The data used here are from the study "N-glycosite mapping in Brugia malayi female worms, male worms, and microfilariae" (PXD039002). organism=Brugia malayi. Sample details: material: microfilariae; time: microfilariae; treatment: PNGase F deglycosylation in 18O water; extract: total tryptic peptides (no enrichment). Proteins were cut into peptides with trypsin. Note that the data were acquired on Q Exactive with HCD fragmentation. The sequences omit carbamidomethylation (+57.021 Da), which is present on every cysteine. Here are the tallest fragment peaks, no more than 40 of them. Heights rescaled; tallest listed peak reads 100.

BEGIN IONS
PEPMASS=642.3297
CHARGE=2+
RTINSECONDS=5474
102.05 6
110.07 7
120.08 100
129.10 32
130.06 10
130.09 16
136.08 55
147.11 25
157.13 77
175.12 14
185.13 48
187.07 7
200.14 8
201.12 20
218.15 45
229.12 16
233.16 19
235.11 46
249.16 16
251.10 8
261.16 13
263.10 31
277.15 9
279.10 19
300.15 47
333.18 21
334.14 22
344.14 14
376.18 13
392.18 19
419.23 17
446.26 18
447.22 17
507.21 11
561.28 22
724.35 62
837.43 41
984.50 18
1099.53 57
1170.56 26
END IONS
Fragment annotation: y(1) +K = 147.11, y(2) +A = 218.15, y(3) +D = 333.18, y(4) +L = 446.26, y(5) +D = 561.28, y(6) +Y = 724.35, y(7) +L = 837.43, y(8) +F = 984.50, y(9) +D = 1099.53, y(10) +A = 1170.56, b(2) +IA = 185.13, b(3) +D = 300.15, b(4) +F = 447.22, y(1)-H2O = 129.10, y(1)-NH3 = 130.09, y(2)-H2O = 200.14, y(2)-NH3 = 201.12, a(2) = 157.13, a(4) = 419.23, AD internal = 187.07, DL internal = 229.12, FL-CO internal = 233.16, DF-CO internal = 235.11, LY-CO internal = 249.16, YD-CO internal = 251.10, FL internal = 261.16, DF internal = 263.10, LY internal = 277.15, YD internal = 279.10, ADF internal = 334.14, DLD internal = 344.14, DFL internal = 376.18, LYD internal = 392.18, YDLD internal = 507.21, Imm-F = 120.08, Imm-Y = 136.08
Best match: IADFLYDLDAK
How sure: firm, 99%
Molecular formula: C60H90N12O19 | Calculated mass: 1282.6445 Da | Error: +0.3 ppm | Matched intensity: 96% | Bonds covered: 10 of 10 | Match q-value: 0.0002 | From protein: Translin (Bm9296, A0A4E9EWK2) | Precursor neutral mass: 1282.645 Da | Residues the ladder does not order: none